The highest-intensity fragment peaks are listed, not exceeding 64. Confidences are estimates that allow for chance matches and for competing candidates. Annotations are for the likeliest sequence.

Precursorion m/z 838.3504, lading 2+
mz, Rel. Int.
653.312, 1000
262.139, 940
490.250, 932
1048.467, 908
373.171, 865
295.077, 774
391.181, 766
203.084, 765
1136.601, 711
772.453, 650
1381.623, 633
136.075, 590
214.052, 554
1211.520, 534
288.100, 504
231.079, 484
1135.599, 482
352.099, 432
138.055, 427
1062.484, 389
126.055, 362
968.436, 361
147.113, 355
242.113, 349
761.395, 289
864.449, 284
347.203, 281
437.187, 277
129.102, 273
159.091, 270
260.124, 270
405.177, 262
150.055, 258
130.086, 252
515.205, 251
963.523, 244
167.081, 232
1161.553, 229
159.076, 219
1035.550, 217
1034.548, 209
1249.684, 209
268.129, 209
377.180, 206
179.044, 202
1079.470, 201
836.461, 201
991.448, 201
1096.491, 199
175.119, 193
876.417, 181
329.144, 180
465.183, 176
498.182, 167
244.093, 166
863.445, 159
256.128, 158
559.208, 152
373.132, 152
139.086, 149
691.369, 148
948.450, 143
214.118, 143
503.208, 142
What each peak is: 653.312 [y5] | 262.139 [y2] | 490.250 [y4] | 373.171 [y3-H2O] | 295.077 [b2] | 391.181 [y3] | 1381.623 [y11] | 136.075 [imm. Y] | 1211.520 [y9] | 288.100 [b3-CH4SO] | 231.079 [b2-CH4SO] | 352.099 [b3] | 968.436 [y7] | 147.113 [y1] | 437.187 [a4] | 129.102 [y1-H2O] | 159.091 [imm. W] | 130.086 [y1-NH3] | 1079.470 [y8-NH3] | 1096.491 [y8] | 465.183 [b4] | 244.093 [int(DQ)] | 373.132 [int(DQE)]
Best match: M(ox)M(ox)GLDQEWYVEDK
Assignment confidence: 0.99
Molecular formula: C72H106N16O26S2 | Calculated monoisotopic mass: 1674.6906 Da | Error: -2.6 ppm | Matched intensity: 48% | Protein: Larval serum protein 1 gamma chain (Lsp1gamma, P11997) | Location: 224-236 | Species: Drosophila melanogaster | Neutral mass: 1674.686 Da

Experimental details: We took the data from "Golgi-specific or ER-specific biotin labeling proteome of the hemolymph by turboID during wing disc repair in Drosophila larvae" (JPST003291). Organism: Drosophila melanogaster. Experimental condition: material: larval hemolymph; genotype: fat body Mgat2-V5-TurboID (Golgi-targeted); treatment: wing disc ablation. Proteins were subjected to digestion with trypsin. Instrument: Q Exactive, HCD.